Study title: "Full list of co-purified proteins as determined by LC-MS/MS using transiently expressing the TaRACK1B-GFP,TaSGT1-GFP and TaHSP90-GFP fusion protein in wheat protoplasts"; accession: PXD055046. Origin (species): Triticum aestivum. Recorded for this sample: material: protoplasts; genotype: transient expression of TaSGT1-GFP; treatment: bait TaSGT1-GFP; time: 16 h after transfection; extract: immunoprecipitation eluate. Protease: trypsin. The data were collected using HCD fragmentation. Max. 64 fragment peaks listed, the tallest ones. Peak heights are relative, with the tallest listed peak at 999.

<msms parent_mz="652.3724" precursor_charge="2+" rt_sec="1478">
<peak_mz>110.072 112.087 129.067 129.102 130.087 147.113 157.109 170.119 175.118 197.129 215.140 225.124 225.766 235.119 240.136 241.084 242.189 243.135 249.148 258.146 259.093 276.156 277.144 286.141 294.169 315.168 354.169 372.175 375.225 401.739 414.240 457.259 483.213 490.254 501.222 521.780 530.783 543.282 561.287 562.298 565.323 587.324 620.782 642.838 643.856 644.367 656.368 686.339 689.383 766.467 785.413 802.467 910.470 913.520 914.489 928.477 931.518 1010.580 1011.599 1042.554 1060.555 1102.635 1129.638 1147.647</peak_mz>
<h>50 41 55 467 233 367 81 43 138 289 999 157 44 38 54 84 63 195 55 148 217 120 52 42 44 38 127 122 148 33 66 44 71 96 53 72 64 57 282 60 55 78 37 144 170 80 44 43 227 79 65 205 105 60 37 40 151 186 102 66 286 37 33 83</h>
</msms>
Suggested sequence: RHPFPGPGLAVR - 0.90
Modified residues: none | Chemical formula: C60H94N20O13 | Monoisotopic mass: 1302.7309 Da | Explained intensity: 18% | Observed mass: 1302.730 Da | Order not fixed by the main ion series: P5-V11
Ions assigned: y1 = 175.118 | y8 = 766.467 | y9 = 913.520 | y9^2+ = 457.259 | y10 = 1010.580 | y11 = 1147.647 | b2 = 294.169 | b11 = 1129.638 | b11^2+ = 565.323 | y1-H2O = 157.109 | y8-NH3^2+ = 375.225 | b2-H2O = 276.156 | b2-NH3 = 277.144 | p-NH3^2+ = 643.856 | imm(H) = 110.072 | imm(R-NH3) = 112.087
Looks chimeric with: EIEELKADVEK, charge 2, m/z 651.84; its peaks: y1 = 147.113 | b2 = 243.135 | y4 = 490.254 | b4 = 501.222 | y6 = 689.383 | y7 = 802.467 | y8 = 931.518 | y9 = 1060.555